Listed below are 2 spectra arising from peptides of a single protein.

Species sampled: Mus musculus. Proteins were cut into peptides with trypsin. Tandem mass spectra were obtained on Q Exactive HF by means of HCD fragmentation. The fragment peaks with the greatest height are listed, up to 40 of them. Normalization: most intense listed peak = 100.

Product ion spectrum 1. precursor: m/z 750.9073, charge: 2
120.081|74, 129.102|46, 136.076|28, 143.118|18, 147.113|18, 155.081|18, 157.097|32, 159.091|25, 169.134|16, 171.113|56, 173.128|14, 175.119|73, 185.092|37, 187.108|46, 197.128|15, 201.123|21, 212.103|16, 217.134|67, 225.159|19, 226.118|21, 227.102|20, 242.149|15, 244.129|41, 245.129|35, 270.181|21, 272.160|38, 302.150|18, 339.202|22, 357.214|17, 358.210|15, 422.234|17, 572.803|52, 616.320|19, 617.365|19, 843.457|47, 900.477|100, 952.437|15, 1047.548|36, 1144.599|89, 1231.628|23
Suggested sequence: IGVSPFGPETIIDR (confidence 99%)
Identified fragments:
120.081|74 "Imm-F", 129.102|46 "int(GV-CO)", 136.076|28 "none", 143.118|18 "a(2)", 147.113|18 "none", 155.081|18 "int(GP)", 157.097|32 "int(GV)", 159.091|25 "none", 169.134|16 "none", 171.113|56 "b(2)", 173.128|14 "none", 175.119|73 "y(1)", 185.092|37 "int(SP)", 187.108|46 "int(VS)", 197.128|15 "none", 201.123|21 "none", 212.103|16 "none", 217.134|67 "int(PF-CO)", 225.159|19 "none", 226.118|21 "int(GVS-H2O)", 227.102|20 "int(PE)", 242.149|15 "none", 244.129|41 "int(GVS)", 245.129|35 "int(PF)", 270.181|21 "b(3)", 272.160|38 "none", 302.150|18 "int(PFG)", 339.202|22 "b(4)-H2O", 357.214|17 "b(4)", 358.210|15 "none", 422.234|17 "y(7)^2", 572.803|52 "y(10)^2", 616.320|19 "y(11)^2", 617.365|19 "y(5)", 843.457|47 "y(7)", 900.477|100 "y(8)", 952.437|15 "none", 1047.548|36 "y(9)", 1144.599|89 "y(10)", 1231.628|23 "y(11)"

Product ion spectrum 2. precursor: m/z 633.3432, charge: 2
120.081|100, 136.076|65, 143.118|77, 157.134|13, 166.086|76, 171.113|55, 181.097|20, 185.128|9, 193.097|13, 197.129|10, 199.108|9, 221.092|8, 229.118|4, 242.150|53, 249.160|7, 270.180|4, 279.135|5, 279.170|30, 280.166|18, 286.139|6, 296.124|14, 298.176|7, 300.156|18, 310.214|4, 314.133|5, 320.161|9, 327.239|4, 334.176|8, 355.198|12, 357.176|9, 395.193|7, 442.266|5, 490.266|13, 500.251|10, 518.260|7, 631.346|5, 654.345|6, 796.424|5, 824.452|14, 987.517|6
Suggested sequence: GIALDPTVGYLF (confidence 99%)
Identified fragments:
120.081|100 "Imm-F", 136.076|65 "Imm-Y", 143.118|77 "a(2)", 157.134|13 "int(IA-CO)", 166.086|76 "y(1)", 171.113|55 "b(2)", 181.097|20 "int(PT-H2O)", 185.128|9 "int(IA)", 193.097|13 "int(GY-CO)", 197.129|10 "none", 199.108|9 "int(PT)", 221.092|8 "int(GY)", 229.118|4 "int(LD)", 242.150|53 "b(3)", 249.160|7 "none", 270.180|4 "none", 279.135|5 "none", 279.170|30 "y(2)", 280.166|18 "int(PTV-H2O)", 286.139|6 "none", 296.124|14 "int(DPT-H2O)", 298.176|7 "int(PTV)", 300.156|18 "int(ALD)", 310.214|4 "none", 314.133|5 "int(DPT)", 320.161|9 "int(VGY)", 327.239|4 "none", 334.176|8 "int(GYL)", 355.198|12 "int(PTVG)", 357.176|9 "none", 395.193|7 "none", 442.266|5 "none", 490.266|13 "none", 500.251|10 "none", 518.260|7 "int(PTVGY)", 631.346|5 "int(PTVGYL)", 654.345|6 "none", 796.424|5 "y(7)", 824.452|14 "b(9)", 987.517|6 "b(10)"

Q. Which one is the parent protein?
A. Low-density lipoprotein receptor-related protein 2 (Lrp2, A2ARV4).